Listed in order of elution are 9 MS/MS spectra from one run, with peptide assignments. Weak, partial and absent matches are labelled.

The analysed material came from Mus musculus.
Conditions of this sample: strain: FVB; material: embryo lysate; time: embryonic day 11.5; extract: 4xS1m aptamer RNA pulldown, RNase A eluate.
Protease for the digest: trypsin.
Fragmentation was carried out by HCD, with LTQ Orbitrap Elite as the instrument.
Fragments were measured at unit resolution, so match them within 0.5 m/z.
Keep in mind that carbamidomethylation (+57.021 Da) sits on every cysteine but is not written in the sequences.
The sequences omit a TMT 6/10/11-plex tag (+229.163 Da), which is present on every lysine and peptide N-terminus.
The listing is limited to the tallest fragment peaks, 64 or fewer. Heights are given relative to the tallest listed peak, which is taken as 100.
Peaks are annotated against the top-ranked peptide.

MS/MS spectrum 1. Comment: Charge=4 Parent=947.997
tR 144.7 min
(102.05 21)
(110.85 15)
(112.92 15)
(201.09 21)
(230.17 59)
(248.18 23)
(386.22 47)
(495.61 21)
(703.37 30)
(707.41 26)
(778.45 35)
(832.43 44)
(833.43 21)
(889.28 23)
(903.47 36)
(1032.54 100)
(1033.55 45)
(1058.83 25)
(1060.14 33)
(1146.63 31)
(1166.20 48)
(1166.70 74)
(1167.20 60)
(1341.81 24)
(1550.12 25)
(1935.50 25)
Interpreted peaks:
ion	m/z
y3	386.22
b4	703.37
y14+++	707.41
b5	832.43
b5 13C	833.43
b6	903.47
b7	1032.54
b7 13C	1033.55
y14++	1060.14
y16++	1166.20
b10-H2O	1341.81
Leading candidate: ETQDEAELLTVPDGWKEPAFSKEDNPR (prob. 0.90)
Modified residues: only the fixed ones | Calculated mass: 3787.9513 Da | Intensity explained: 49% | Bonds covered: 7 of 26 | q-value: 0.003 | From protein: KRR1 small subunit processome component homolog (Krr1, Q8BGA5) | Residues: 25-51 | Species: Mus musculus

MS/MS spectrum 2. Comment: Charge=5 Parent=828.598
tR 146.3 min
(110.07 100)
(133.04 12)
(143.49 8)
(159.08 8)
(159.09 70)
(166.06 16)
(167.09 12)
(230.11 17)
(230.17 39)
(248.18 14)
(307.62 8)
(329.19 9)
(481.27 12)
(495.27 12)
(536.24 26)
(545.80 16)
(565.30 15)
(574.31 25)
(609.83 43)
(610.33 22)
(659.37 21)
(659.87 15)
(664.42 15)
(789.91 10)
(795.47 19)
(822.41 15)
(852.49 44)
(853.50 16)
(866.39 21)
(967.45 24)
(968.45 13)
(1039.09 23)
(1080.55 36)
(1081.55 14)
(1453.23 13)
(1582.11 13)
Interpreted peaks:
ion	m/z
imm H	110.07
imm W	159.09
b7++	495.27
y4	536.24
b8++	545.80
b9-H2O++	565.30
b9++	574.31
b10++	609.83
b4	664.42
b5	795.47
b6	852.49
b6 13C	853.50
y8	866.39
y9	967.45
y9 13C	968.45
y10	1080.55
y10 13C	1081.55
Leading candidate: LGTYMGHTGAVWCVDADWDTKHVLTGSADNSCR (prob. 0.90)
Modified residues: only the fixed ones | Calculated mass: 4137.9501 Da | Intensity explained: 64% | Bonds covered: 11 of 32 | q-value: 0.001 | From protein: Eukaryotic translation initiation factor 3 subunit I (Eif3i, Q9QZD9) | Residues: 45-77 | Species: Mus musculus

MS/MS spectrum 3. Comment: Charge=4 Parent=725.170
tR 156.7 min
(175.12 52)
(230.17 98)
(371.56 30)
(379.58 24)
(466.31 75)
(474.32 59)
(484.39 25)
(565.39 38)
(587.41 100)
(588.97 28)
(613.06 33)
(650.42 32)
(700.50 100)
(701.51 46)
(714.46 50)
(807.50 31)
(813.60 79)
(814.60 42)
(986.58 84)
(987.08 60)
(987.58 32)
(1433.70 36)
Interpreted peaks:
ion	m/z
y1	175.12
b2	466.31
y4	474.32
b3	565.39
y5	587.41
b7++	650.42
y6	700.50
y6 13C	701.51
b8++	714.46
b10++	807.50
y7	813.60
y7 13C	814.60
b13++	986.58
Leading candidate: VHVVDKYQGEENDIILLSLVR (prob. 0.99)
Modified residues: only the fixed ones | Calculated mass: 2896.6428 Da | Intensity explained: 68% | Bonds covered: 11 of 20 | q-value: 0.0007 | From protein: NFX1-type zinc finger-containing protein 1 (Znfx1, Q8R151) | Residues: 1174-1194 | Species: Mus musculus

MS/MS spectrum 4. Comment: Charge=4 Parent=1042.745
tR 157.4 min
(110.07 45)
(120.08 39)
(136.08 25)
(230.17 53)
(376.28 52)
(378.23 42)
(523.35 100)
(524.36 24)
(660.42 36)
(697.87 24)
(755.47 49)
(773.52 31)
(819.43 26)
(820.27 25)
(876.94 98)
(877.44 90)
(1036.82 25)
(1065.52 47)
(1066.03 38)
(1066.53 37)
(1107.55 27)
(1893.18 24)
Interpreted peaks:
ion	m/z
imm H	110.07
imm F	120.08
imm Y	136.08
y1	376.28
b5++	378.23
y2	523.35
y2 13C	524.36
y3	660.42
b5	755.47
y4	773.52
b13++	819.43
b14++	876.94
b17++	1065.52
Leading candidate: GRSPQPPAEEDEDDFDDTLVAIDTYNCDLHFK (prob. 0.90)
Modified residues: only the fixed ones | Calculated mass: 4166.9421 Da | Intensity explained: 64% | Bonds covered: 8 of 31 | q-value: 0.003 | From protein: Heterogeneous nuclear ribonucleoprotein U-like protein 1 (Hnrnpul1, Q8VDM6) | Residues: 193-224 | Species: Mus musculus

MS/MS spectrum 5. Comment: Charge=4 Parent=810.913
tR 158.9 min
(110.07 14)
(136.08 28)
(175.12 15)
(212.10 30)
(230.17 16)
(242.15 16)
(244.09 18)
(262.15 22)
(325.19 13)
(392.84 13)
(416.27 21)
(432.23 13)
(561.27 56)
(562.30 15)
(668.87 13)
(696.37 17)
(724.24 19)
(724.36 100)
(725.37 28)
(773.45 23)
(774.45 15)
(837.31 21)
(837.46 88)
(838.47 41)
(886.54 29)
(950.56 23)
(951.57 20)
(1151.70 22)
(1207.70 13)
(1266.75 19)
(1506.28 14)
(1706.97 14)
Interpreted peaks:
ion	m/z
imm H	110.07
imm Y	136.08
y1	175.12
y3	416.27
b2	432.23
b3	561.27
b3 13C	562.30
a4	696.37
b4	724.36
b4 13C	725.37
y6	773.45
y6 13C	774.45
b5	837.46
b5 13C	838.47
y7	886.54
b6	950.56
y9	1151.70
b8	1207.70
y10	1266.75
Leading candidate: DSEYLLQENEPNLSLDQHLLEDLQR (prob. 0.99)
Modified residues: only the fixed ones | Calculated mass: 3239.6149 Da | Intensity explained: 72% | Bonds covered: 12 of 24 | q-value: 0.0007 | From protein: ATP-dependent DNA/RNA helicase DHX36 (Dhx36, Q8VHK9) | Residues: 159-183 | Species: Mus musculus

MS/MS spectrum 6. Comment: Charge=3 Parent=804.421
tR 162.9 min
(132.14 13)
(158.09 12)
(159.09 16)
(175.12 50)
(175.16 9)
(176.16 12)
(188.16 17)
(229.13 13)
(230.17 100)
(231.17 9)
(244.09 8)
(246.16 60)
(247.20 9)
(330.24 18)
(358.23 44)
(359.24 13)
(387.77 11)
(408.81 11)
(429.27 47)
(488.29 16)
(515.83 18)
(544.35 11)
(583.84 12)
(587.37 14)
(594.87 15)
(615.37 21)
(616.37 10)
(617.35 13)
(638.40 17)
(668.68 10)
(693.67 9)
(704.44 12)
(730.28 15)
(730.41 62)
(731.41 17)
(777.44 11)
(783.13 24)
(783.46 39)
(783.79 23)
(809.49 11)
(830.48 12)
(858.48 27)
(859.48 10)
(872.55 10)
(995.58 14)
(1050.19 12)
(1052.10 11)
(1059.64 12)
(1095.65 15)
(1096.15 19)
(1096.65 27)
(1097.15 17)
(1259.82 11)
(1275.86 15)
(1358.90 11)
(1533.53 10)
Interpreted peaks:
ion	m/z
y1-NH3	158.09
imm W	159.09
y1	175.12
y3++	188.16
y2-NH3	229.13
y2	246.16
a1	330.24
b1	358.23
b1 13C	359.24
b2	429.27
y4	488.29
y7++	544.35
a3	587.37
y8++	594.87
b3	615.37
b3 13C	616.37
y5	617.35
y9++	638.40
b4	730.41
b4 13C	731.41
y11++	777.44
a5	830.48
b5	858.48
b5 13C	859.48
y9	1275.86
Leading candidate: QAWDQM(+15.99)MSTLKELEAR (prob. 0.55) / QAWDQMM(+15.99)STLKELEAR (prob. 0.45)
Same sequence; the site is what is uncertain.
From protein: Myb-binding protein 1A (Mybbp1a, Q7TPV4) | Residues: 569-584 | Species: Mus musculus

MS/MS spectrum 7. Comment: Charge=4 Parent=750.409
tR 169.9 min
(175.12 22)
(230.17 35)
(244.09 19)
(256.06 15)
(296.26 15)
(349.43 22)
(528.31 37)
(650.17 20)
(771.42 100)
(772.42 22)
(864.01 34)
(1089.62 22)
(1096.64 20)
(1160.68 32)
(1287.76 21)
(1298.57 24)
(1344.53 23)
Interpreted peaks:
ion	m/z
y1	175.12
b4	528.31
b7	771.42
b7 13C	772.42
y10	1089.62
y11	1160.68
b23++	1298.57
y13	1344.53
Leading candidate: GGPSAGDVEAIKNAIANASTLAEVER (prob. 0.90)
Modified residues: only the fixed ones | Calculated mass: 2997.6137 Da | Intensity explained: 58% | Bonds covered: 7 of 25 | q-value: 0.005 | From protein: U2 small nuclear ribonucleoprotein A' (Snrpa1, P57784) | Residues: 194-219 | Species: Mus musculus

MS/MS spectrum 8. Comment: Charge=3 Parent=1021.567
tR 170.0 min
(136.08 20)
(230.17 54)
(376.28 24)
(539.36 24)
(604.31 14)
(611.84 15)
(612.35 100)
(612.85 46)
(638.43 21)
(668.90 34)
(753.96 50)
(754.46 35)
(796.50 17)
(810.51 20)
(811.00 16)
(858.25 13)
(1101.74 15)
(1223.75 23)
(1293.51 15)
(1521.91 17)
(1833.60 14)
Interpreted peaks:
ion	m/z
imm Y	136.08
y1	376.28
y2	539.36
b3	604.31
b6++	612.35
y3	638.43
b7++	668.90
b9++	753.96
b10++	810.51
b11-H2O++	858.25
b6	1223.75
Leading candidate: CVDKFDIIGIIGEGTYGQVYK (prob. 0.90)
Modified residues: only the fixed ones | Calculated mass: 3061.6767 Da | Intensity explained: 58% | Bonds covered: 8 of 20 | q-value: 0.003

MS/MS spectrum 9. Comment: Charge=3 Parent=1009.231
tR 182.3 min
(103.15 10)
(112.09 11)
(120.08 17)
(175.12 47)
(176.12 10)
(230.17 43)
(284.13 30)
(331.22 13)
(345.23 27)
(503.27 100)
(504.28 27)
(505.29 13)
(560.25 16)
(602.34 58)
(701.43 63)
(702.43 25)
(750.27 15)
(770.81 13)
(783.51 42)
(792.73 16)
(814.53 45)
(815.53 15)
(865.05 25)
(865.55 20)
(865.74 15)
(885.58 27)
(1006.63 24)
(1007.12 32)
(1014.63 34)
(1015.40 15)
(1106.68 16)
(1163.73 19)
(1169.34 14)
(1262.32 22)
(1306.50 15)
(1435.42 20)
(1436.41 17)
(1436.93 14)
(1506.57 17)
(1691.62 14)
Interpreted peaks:
ion	m/z
imm F	120.08
y1	175.12
b1	331.22
y3	345.23
b3	503.27
b3 13C	504.28
b4	602.34
b5	701.43
b5 13C	702.43
y7	783.51
b6	814.53
b6 13C	815.53
y15++	865.05
b7	885.58
y18++	1006.63
b8	1014.63
y20++	1106.68
y23++	1262.32
Leading candidate: TGDVVLAEPADFESLLLSRPVLEGLR (prob. 0.90)
Modified residues: only the fixed ones | Calculated mass: 3024.6698 Da | Intensity explained: 62% | Bonds covered: 11 of 25 | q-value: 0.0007